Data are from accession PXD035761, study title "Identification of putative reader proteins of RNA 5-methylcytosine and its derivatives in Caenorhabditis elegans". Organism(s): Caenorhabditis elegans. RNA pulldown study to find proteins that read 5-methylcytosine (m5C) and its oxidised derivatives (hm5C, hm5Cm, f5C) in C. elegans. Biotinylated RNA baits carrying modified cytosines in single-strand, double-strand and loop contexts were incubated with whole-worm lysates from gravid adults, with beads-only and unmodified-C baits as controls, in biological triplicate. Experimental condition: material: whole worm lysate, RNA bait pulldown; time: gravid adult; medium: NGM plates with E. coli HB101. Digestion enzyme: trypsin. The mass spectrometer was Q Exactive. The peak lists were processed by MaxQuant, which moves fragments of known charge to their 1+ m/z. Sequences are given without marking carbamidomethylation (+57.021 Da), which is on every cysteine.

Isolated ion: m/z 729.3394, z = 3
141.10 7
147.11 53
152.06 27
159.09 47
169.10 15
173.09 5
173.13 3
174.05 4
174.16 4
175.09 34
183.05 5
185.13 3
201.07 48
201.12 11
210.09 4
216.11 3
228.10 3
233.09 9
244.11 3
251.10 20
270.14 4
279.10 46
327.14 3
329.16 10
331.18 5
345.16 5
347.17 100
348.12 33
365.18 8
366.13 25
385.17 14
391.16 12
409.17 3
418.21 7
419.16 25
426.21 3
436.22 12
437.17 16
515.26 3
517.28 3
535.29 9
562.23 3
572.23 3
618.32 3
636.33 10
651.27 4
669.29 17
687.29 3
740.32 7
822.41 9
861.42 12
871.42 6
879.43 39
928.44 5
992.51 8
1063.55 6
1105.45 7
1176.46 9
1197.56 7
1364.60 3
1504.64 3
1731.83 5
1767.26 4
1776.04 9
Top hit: YDSAPATDGSGTALGWTVAW(+31.99)K
Estimated confidence: 0.90
Modifications: dioxidation on W20 | Elemental formula: C97H140N24O34 | Mass error: -0.0 ppm | Protein match: Streptavidin (P22629) | Taxon: Streptomyces avidinii | Observed mass: 2184.996 Da | Order taken from the database: Y1-D2, P5-T12, A13-L14
Ion assignments: 147.11 -> y(1) | 365.18 -> y(2) | 436.22 -> y(3) | 535.29 -> y(4) | 636.33 -> y(5) | 822.41 -> y(6) | 879.43 -> y(7) | 1063.55 -> y(9) | 279.10 -> b(2) | 366.13 -> b(3) | 437.17 -> b(4) | 1364.60 -> b(15) | 347.17 -> y(2)-18 | 418.21 -> y(3)-18 | 517.28 -> y(4)-18 | 618.32 -> y(5)-18 | 861.42 -> y(7)-18 | 1731.83 -> y(17)-18 | 348.12 -> b(3)-18 | 419.16 -> b(4)-18 | 1105.45 -> b(12)-18 | 251.10 -> a(2) | 409.17 -> a(4) | 141.10 -> internal AP-28 | 169.10 -> internal AP | 173.09 -> internal AT | 173.13 -> internal TV-28 | 185.13 -> internal AL | 201.12 -> internal TV | 216.11 -> internal GW-28 | 244.11 -> internal GW | 270.14 -> internal PAT | 327.14 -> internal GWT-18 | 345.16 -> internal GWT | 385.17 -> internal PATD | 159.09 -> Imm-W